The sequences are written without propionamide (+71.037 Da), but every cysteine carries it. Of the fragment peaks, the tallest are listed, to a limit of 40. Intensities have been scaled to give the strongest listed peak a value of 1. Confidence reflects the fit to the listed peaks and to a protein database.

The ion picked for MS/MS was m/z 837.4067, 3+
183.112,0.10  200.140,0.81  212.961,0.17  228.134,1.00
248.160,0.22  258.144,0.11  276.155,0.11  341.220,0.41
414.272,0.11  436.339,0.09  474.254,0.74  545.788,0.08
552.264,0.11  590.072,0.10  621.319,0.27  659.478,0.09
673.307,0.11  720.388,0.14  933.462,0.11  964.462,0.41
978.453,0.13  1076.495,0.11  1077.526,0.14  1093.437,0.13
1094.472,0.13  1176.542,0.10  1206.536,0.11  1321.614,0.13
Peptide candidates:
#1 NIIPFDQM[Oxidation]TIEDLN[Deamidated]EVFPETK (confidence 0.95)
Modifications: oxidation on M8 and deamidation on N14
Monoisotopic mass: 2509.1934 Da
Precursor mass error: +1.9 ppm
Intensity explained: 70%
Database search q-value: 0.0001
Protein: ATP synthase peripheral stalk subunit d, mitochondrial (ATP5PD, P13620)
Precursor neutral mass: 2509.198 Da
Order not shown by the fragments: N1-I2, P4-T9, E11-D12, N14-E15, P18-E19, T20-K21
Assigned peaks:
183.112,0.10[n/a]  200.140,0.81[a2]  212.961,0.17[n/a]  228.134,1.00[b2]
248.160,0.22[y2]  258.144,0.11[n/a]  276.155,0.11[n/a]  341.220,0.41[b3]
414.272,0.11[n/a]  436.339,0.09[n/a]  474.254,0.74[y4]  545.788,0.08[n/a]
552.264,0.11[n/a]  590.072,0.10[n/a]  621.319,0.27[y5]  659.478,0.09[n/a]
673.307,0.11[n/a]  720.388,0.14[y6]  933.462,0.11[n/a]  964.462,0.41[y8]
978.453,0.13[n/a]  1076.495,0.11[b9]  1077.526,0.14[y9]  1093.437,0.13[n/a]
1094.472,0.13[n/a]  1176.542,0.10[n/a]  1206.536,0.11[n/a]  1321.614,0.13[y11]

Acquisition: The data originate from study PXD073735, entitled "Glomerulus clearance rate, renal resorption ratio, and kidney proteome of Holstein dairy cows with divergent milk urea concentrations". Species of origin: Bos taurus. The sample: strain: German Holstein; material: kidney cortex and medulla; medium: total mixed ration, 15% crude protein. Proteolysis: trypsin. Note that the instrument was Q Exactive HF.